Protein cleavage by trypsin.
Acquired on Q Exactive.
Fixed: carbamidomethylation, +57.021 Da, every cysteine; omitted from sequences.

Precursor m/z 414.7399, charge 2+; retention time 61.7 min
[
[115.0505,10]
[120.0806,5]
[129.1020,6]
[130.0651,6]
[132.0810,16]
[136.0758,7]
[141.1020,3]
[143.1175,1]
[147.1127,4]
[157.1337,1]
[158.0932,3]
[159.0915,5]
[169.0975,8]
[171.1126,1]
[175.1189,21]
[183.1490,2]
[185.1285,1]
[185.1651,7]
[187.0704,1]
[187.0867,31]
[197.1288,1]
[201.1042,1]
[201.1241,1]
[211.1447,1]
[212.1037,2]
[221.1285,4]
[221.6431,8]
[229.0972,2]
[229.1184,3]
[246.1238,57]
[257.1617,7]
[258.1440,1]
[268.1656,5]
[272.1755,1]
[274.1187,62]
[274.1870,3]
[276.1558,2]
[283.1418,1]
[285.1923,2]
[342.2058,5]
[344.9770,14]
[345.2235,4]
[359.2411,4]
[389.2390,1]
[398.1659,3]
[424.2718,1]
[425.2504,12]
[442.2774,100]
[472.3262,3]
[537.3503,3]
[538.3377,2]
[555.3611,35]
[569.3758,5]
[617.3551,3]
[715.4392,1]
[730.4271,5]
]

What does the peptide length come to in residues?
Peptide length = 7 residues.

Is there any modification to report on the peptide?
None to report.

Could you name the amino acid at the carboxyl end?
Arginine, i.e. R.

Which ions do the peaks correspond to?
y1	175.1189
y2	274.1870
y3	345.2235
y4	442.2774
y4++	221.6431
y5	555.3611
b2	274.1187
y1-NH3	158.0932
y2-NH3	257.1617
y4-NH3	425.2504
y5-NH3	538.3377
a2	246.1238
PA-CO internal	141.1020
AV-CO internal	143.1175
PA internal	169.0975
AV internal	171.1126
IP-CO internal	183.1490
IP internal	211.1447
PAV internal	268.1656
W immonium	159.0915

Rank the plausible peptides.
- SWIPAVR (prob. 99%)

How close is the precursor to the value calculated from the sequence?
That is an error of -0.2 ppm, since the calculated m/z is 414.7400.